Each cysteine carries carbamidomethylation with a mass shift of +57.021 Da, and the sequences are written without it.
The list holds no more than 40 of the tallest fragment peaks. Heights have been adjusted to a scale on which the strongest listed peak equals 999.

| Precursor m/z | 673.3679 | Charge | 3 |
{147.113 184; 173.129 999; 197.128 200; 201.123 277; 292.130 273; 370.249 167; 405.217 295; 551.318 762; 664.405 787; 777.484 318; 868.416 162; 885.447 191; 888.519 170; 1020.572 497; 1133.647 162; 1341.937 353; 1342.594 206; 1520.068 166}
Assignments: 147.113 (y1 +K) | 551.318 (y4 +YQI) | 664.405 (y5 +L) | 777.484 (y6 +L) | 1020.572 (y8 +DQ) | 1133.647 (y9 +L) | 201.123 (b2 +SL) | 885.447 (b8) | 888.519 (y7-NH3) | 868.416 (b8-NH3) | 173.129 (a2) | 292.130 (int YQ)
Top candidate: SLKDQANQLDQLLYQIK (0.90)
Calculated mass: 2017.0844 Da | Mass error: -1.3 ppm | Intensity explained: 78% | Backbone bonds with an ion: 7 of 16 | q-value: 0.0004 | From protein: Uncharacterized protein (BJF96_g1840, A0A2J8DXG3) | Protein positions: 680-696 | Taxon: Verticillium dahliae | Neutral mass: 2017.082 Da

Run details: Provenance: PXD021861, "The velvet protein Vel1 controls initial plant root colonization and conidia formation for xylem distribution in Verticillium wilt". The sample was taken from Verticillium dahliae JR2. Recorded for this sample: strain: JR2; material: mycelium; medium: potato dextrose medium; time: 72 h growth; extract: GFP-Trap affinity pull-down. Digestion: trypsin. Instrument | Q Exactive HF. Where isotope peaks gave a fragment's charge, it was converted to its singly charged m/z.